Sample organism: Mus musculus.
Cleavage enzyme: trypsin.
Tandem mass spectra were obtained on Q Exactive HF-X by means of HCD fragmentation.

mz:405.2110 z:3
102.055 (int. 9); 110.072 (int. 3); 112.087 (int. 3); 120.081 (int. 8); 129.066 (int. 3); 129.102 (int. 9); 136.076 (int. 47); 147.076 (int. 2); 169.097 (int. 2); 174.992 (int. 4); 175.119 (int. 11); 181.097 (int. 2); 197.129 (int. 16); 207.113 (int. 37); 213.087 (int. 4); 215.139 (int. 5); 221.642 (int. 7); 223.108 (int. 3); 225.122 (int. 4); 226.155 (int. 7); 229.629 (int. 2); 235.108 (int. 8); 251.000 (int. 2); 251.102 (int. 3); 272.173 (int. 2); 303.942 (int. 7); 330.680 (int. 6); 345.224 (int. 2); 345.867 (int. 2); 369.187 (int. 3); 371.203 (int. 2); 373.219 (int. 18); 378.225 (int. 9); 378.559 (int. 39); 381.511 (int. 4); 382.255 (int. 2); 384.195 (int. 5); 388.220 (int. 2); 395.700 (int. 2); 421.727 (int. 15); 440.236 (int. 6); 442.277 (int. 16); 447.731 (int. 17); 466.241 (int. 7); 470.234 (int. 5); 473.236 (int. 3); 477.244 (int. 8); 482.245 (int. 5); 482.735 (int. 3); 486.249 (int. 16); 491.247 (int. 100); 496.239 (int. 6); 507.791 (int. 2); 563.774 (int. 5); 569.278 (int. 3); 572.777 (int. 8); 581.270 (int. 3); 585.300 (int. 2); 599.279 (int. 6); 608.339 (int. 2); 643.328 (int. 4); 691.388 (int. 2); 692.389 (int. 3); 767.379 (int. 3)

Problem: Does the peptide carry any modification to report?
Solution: No, none.

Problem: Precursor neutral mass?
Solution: The neutral mass is 1212.611 Da, from (m/z − 1.00728) × 3.

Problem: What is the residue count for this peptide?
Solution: Its length is 10 residues.

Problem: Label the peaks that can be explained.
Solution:
- 102.06: a1
- 112.09: R-NH3 immonium
- 175.12: y1
- 215.14: a2
- 225.12: b2-H2O
- 371.20: y6²⁺
- 373.22: y3
- 421.73: y7²⁺
- 470.23: y4-H2O
- 477.24: y8-H2O²⁺
- 486.25: y8²⁺
- 585.30: y5

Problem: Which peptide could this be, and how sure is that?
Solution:
1. ELETRPDPTR, 0.99

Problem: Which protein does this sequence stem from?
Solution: Myeloid differentiation primary response protein MyD88 (Myd88, P22366), residues 63 to 72.